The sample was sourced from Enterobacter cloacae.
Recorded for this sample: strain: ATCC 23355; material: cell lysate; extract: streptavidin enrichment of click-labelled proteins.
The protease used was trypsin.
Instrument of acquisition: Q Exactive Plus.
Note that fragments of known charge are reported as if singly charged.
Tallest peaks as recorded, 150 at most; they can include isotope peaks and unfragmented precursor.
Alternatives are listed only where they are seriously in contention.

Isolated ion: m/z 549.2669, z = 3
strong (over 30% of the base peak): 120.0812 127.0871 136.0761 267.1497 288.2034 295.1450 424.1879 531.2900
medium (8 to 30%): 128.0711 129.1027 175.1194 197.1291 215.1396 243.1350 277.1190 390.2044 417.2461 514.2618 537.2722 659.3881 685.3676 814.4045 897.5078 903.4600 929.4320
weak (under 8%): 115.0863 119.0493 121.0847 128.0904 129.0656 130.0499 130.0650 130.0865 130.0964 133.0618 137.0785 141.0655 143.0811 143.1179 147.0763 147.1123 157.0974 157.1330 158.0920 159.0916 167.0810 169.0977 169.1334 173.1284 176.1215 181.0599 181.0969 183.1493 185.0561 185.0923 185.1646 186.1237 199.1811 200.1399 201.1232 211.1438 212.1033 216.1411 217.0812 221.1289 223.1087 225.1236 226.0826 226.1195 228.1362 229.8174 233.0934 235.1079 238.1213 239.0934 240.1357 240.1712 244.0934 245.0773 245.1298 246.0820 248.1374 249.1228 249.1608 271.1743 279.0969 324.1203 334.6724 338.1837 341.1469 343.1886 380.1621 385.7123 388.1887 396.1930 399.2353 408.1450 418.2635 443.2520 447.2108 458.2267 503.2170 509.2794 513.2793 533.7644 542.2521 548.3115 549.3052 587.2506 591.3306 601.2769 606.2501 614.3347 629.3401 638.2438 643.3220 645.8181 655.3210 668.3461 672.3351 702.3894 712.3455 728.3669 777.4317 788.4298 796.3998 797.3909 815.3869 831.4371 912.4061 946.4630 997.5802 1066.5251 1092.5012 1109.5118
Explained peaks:
* 175.12 = y1
* 288.20 = y2
* 417.25 = y3
* 531.29 = y4
* 702.39 = y5
* 831.44 = y6
* 946.46 = y7
* 295.15 = b2
* 424.19 = b3
* 537.27 = b4
* 158.09 = y1-NH3
* 271.17 = y2-NH3
* 399.24 = y3-H2O
* 513.28 = y4-H2O
* 514.26 = y4-NH3
* 685.37 = y5-NH3
* 343.19 = y5-NH3 2+
* 814.40 = y6-NH3
* 929.43 = y7-NH3
* 1092.50 = y8-NH3
* 267.15 = a2
* 396.19 = a3
* 509.28 = a4
* 215.14 = internal-EL-CO
* 217.08 = internal-DE-CO
* 225.12 = internal-EL-H2O
* 226.08 = internal-NE-H2O
* 243.14 = internal-EL
* 244.09 = internal-NE
* 245.08 = internal-DE
* 249.12 = internal-FE-CO
* 277.12 = internal-FE
* 279.10 = internal-YD
* 390.20 = internal-FEL
* 120.08 = immonium F
* 136.08 = immonium Y
* 121.08 = immonium F isotope
* 137.08 = immonium Y isotope
* 176.12 = y1 isotope
* 216.14 = internal-EL-CO isotope
* 246.08 = internal-DE isotope
Top candidate: FFELYDEK[+43.0058]NELR - 90%
Mods: carbamylation on K8
Bond coverage: 10 of 11
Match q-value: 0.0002
Measured neutral mass: 1644.779 Da
Residues the ladder does not order: none